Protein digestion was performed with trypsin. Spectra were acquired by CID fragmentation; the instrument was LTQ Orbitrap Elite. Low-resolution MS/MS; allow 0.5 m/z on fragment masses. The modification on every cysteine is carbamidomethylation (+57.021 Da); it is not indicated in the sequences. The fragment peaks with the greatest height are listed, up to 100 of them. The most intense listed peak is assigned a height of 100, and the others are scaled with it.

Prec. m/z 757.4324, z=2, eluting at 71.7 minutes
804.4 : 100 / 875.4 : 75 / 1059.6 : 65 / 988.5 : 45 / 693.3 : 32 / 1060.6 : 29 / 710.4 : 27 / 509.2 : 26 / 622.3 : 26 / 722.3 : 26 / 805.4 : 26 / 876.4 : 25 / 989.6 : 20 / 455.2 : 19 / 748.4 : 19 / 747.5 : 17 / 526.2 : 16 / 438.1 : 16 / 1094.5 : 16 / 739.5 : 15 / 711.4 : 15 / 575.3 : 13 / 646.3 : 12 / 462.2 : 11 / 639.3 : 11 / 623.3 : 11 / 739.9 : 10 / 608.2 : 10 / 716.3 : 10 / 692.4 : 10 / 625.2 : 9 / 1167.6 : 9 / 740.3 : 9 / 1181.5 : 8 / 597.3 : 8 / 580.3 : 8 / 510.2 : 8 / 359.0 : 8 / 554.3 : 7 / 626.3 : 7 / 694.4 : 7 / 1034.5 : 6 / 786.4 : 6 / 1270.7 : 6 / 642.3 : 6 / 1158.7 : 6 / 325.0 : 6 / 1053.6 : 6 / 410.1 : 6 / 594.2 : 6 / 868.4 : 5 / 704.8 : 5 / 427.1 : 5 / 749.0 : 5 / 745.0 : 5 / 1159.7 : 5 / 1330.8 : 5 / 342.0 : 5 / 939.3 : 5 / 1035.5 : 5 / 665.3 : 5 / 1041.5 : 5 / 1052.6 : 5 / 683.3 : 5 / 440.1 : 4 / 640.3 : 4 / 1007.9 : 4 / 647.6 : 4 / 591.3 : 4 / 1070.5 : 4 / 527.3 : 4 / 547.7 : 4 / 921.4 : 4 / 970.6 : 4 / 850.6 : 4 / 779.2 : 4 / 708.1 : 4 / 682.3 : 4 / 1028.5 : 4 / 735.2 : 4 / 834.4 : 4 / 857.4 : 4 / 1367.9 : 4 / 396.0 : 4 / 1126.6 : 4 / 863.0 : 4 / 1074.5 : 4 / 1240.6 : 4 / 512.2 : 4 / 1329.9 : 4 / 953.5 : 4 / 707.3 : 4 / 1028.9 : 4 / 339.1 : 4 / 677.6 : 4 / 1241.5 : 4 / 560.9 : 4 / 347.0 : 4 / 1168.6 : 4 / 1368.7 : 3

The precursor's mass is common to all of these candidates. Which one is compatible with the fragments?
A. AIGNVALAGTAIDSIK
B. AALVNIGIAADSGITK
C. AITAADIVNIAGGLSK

Best fit: A
b and y ions with a match: 24 for A, 7 for B and 7 for C.

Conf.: very strong
Labelled peaks:
* 339.1 = b4-NH3
* 438.1 = b5-NH3
* 455.2 = b5
* 462.2 = y4
* 509.2 = b6-NH3
* 510.2 = b6-NH3 M+1
* 526.2 = b6
* 527.3 = b6 M+1
* 575.3 = y5
* 580.3 = y12++
* 622.3 = b7-NH3
* 623.3 = b7-NH3 M+1
* 639.3 = b7
* 640.3 = b7 M+1
* 646.3 = y6
* 665.3 = y14++
* 692.4 = b8-H2O
* 693.3 = b8-NH3
* 694.4 = b8-NH3 M+1
* 710.4 = b8
* 711.4 = b8 M+1
* 747.5 = y7
* 748.4 = parent-H2O++
* 786.4 = y8-H2O
* 804.4 = y8
* 805.4 = y8 M+1
* 857.4 = y9-H2O
* 868.4 = b10
* 875.4 = y9
* 876.4 = y9 M+1
* 921.4 = b11-H2O
* 970.6 = y10-H2O
* 988.5 = y10
* 989.6 = y10 M+1
* 1034.5 = b12-H2O
* 1041.5 = y11-H2O
* 1052.6 = b12
* 1059.6 = y11
* 1060.6 = y11 M+1
* 1158.7 = y12
* 1159.7 = y12 M+1
* 1167.6 = b13
* 1168.6 = b13 M+1
* 1367.9 = b15